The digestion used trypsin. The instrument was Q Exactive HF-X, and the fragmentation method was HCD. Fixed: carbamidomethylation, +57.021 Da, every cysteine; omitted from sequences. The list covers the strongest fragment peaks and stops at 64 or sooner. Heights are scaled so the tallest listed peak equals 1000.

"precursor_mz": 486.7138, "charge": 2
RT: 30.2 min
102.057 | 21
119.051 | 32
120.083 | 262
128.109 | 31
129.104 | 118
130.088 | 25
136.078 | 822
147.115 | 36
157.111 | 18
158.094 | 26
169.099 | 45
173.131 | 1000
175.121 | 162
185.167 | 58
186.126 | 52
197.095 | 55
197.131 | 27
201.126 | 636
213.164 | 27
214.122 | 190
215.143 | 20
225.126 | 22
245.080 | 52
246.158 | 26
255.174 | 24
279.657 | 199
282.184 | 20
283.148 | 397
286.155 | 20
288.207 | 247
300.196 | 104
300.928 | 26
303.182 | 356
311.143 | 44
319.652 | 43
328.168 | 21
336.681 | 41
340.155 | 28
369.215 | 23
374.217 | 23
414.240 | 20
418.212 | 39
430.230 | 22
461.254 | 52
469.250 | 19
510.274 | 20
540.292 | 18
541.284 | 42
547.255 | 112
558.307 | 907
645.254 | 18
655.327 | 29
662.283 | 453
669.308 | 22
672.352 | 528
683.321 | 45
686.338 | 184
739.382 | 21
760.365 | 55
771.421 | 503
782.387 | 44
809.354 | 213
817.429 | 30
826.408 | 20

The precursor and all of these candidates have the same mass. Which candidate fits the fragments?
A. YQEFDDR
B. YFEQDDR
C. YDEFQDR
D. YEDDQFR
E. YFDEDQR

It's E: YFDEDQR.

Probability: 0.99
Peak identities: Imm-E at 102.057 | Imm-F at 120.083 | Imm-Y at 136.078 | y1-H2O at 157.111 | y1-NH3 at 158.094 | y1 at 175.121 | a2 at 283.148 | y2-NH3 at 286.155 | y2 at 303.182 | b2 at 311.143 | y3 at 418.212 | y4 at 547.255 | y5-NH3 at 645.254 | y5 at 662.283 | y6 at 809.354